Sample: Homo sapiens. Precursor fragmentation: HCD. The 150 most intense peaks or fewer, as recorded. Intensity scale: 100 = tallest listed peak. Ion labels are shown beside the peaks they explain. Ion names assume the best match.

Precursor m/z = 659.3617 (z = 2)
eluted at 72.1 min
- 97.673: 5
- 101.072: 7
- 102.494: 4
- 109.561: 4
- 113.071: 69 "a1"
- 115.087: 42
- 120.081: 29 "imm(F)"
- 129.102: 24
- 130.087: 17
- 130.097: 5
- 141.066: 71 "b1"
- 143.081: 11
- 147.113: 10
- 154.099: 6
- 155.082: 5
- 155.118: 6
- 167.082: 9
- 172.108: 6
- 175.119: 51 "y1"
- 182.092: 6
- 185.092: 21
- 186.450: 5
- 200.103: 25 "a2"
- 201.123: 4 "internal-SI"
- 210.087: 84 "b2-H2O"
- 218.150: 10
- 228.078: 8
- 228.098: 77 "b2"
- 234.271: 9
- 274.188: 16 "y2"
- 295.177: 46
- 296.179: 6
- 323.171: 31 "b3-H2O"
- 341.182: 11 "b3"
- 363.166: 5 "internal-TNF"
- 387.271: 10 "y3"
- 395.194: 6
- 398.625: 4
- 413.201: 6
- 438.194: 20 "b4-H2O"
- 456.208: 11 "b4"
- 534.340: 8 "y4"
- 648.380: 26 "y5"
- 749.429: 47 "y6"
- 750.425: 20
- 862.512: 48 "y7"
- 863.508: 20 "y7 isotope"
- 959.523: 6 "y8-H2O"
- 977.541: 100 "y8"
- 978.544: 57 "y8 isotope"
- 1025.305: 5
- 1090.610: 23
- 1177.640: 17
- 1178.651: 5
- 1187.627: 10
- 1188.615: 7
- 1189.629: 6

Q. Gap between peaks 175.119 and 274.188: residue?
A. The gap is 99.069, which matches valine (V), residue mass 99.068.

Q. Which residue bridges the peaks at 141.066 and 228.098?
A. Observed difference: 87.032. Matching residue: serine (S). Residue mass: 87.032.

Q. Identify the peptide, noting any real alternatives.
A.
1. (carb)-PSIDLTNFLVR (near certain, 99%)

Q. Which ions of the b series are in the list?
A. b1, b2, b3 and b4.

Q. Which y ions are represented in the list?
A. y1, y2, y3, y4, y5, y6, y7 and y8.